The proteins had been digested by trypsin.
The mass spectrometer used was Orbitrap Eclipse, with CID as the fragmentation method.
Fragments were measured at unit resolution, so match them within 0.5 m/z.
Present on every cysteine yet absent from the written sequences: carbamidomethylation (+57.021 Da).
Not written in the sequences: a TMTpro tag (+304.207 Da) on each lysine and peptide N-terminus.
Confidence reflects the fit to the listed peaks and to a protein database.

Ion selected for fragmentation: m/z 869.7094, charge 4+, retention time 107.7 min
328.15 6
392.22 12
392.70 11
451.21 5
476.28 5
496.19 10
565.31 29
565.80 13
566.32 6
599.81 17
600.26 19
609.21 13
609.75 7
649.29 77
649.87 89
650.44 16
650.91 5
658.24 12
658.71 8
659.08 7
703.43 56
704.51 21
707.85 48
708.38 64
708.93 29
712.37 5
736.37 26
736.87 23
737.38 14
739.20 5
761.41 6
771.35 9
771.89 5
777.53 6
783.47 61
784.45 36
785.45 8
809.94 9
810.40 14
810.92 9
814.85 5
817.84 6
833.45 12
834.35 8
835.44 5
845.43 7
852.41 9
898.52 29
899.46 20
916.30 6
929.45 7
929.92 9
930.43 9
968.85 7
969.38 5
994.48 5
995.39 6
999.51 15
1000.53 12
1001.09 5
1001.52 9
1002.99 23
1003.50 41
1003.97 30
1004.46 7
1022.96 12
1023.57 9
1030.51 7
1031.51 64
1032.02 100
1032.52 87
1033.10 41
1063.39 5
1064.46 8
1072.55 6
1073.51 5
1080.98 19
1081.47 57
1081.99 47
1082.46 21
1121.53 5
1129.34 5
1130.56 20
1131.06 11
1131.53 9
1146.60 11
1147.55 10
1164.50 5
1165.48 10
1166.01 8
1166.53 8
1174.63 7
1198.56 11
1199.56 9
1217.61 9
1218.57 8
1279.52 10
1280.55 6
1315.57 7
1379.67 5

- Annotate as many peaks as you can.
  y4+ = 476.28; b4+ = 703.43; b4+ iso1 = 704.51; y7+ = 783.47; y7+ iso1 = 784.45; y8+ = 898.52; y8+ iso1 = 899.46; y17++ = 929.92; y9+ = 999.51; y18++ = 1003.50; b7+ = 1030.51; y19++ = 1032.02; y20++ = 1081.47; y21++ = 1131.06; y10+ = 1146.60; y10+ iso1 = 1147.55; b9-H2O+ = 1198.56; b9-H2O+ iso1 = 1199.56; y11+ = 1217.61; y11+ iso1 = 1218.57; b10+ = 1315.57

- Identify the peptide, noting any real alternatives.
  GLEVPDDVSVVGFDDSPLIAFTDPPLTTVR - 99%

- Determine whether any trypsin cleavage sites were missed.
  None present.

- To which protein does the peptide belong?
  Maltose operon transcriptional repressor MalR, LacI family (KY5_2227, A0A291Q6X8), residues 273 to 302.